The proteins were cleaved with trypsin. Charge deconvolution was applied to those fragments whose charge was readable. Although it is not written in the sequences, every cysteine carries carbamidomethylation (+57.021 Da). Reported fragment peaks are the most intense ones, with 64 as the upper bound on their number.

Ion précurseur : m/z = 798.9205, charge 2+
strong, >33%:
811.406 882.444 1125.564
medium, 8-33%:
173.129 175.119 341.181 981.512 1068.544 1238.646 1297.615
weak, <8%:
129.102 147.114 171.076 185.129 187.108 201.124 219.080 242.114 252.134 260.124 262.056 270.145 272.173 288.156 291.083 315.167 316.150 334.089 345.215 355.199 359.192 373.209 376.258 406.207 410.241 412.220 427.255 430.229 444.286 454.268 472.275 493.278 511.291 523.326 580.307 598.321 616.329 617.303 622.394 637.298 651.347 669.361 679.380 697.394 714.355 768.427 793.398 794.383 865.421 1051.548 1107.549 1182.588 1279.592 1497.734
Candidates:
* VSTALGSVAPPANAADR, probability 0.99
Molecular formula: C67H113N21O24; Theoretical neutral mass: 1595.8267 Da; Explained intensity: 73%; Cleavages seen: 11 of 16; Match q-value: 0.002; Neutral mass: 1595.826 Da; Specificity: one end was not made by the enzyme; Order taken from the database: V1-S2, A12-D16
Assignments:
y1	175.119
int. AL	185.129
b2	187.108
int. STA-H2O	242.114
int. STA	260.124
b3-H2O	270.145
b3	288.156
int. GSVA	315.167
b4-H2O	341.181
int. SVAP	355.199
b4	359.192
int. STAL	373.209
y8^2	406.207
b5-H2O	454.268
b5	472.275
b6-H2O	511.291
b7-H2O	598.321
b7	616.329
y6	617.303
b8-H2O	697.394
y7	714.355
b9-H2O	768.427
y8-H2O	793.398
y8-NH3	794.383
y8	811.406
y9-NH3	865.421
y9	882.444
y10	981.512
y11	1068.544
y12-H2O	1107.549
y12	1125.564
y13	1238.646